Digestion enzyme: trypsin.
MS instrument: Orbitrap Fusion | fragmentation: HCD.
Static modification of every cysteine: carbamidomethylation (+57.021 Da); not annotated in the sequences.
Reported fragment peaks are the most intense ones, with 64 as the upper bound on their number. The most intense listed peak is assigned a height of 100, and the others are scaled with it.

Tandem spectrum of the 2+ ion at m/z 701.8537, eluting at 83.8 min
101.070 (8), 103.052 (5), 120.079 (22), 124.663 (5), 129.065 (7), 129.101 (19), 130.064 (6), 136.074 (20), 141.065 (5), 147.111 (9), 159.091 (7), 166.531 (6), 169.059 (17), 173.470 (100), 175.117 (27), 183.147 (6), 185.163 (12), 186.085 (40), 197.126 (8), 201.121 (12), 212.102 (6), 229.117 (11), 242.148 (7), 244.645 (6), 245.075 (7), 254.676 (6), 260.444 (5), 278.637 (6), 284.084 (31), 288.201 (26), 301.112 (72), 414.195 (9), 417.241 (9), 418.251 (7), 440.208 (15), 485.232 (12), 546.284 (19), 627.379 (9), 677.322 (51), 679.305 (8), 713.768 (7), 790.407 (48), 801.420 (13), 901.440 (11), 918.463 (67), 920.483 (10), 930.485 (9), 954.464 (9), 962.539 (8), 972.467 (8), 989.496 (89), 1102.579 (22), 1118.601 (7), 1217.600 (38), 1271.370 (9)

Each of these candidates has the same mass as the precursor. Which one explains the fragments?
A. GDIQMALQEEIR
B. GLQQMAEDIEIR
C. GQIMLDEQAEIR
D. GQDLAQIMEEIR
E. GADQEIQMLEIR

D fits best. Matched b and y ions stand at 6 for A, 3 for B, 5 for C, 14 for D and 4 for E.

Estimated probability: 99%
Interpreted peaks:
175.117,y1
288.201,y2
417.241,y3
546.284,y4
677.322,y5
790.407,y6
918.463,y7
989.496,y8
1102.579,y9
1217.600,y10
186.085,b2
301.112,b3
414.195,b4
485.232,b5
901.440,y7-NH3
972.467,y8-NH3
169.059,b2-NH3
284.084,b3-NH3
201.121,DL-CO internal
229.117,DL internal
242.148,QI internal
101.070,immonium Q